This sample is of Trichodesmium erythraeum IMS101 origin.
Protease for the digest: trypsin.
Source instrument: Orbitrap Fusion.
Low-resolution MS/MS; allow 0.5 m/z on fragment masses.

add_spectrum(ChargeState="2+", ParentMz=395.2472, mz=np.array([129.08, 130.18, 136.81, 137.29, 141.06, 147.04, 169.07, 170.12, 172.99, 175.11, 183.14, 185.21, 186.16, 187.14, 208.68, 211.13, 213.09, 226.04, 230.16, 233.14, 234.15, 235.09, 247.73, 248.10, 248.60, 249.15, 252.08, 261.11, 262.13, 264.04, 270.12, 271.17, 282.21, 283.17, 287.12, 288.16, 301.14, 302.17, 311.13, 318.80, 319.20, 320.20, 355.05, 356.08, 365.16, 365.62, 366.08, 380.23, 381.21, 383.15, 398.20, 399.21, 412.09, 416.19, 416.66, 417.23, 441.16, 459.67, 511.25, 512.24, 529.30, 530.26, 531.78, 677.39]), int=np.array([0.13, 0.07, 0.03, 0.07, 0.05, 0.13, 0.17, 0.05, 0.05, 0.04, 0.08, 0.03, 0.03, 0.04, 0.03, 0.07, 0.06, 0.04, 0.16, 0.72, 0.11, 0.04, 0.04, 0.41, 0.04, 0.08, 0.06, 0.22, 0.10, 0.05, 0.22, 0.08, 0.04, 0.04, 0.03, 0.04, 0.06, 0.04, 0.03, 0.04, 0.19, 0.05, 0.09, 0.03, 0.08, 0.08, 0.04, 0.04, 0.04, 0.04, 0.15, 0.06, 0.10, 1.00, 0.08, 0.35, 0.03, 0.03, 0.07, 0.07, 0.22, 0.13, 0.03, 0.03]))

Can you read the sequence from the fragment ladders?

The precursor at m/z 395.2472 with charge 2+ has a neutral mass of 788.480 Da.

y series, read from the C-terminus, starting from water plus a proton (19.018):
y1 147.04: +128.02 = K/Q
y2 248.10: +101.06 = T
y3 319.20: +71.10 = A
y4 416.19: +96.99 = P
y5 529.30: +113.11 = L/I
End of the y ladder to MH+: 260.19 = a gap (could be E + M, or F + L/I, or L/I + M(+15.99), or P + Y, in either order)

Putting the steps together: {260.19}LPAT(K/Q). This is not a full sequence. Read L as L or I.

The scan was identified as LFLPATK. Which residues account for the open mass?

LF accounts for the 260.19 gap (calc. 260.152).
Calculated mass 788.480 Da; observed 788.480 Da.

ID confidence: very high
Ions assigned: 147.04: y1 | 248.10: y2 | 319.20: y3 | 416.19: y4 | 529.30: y5 | 261.11: b2 | 129.08: y1-H2O | 230.16: y2-H2O | 301.14: y3-H2O | 398.20: y4-H2O | 511.25: y5-H2O | 233.14: a2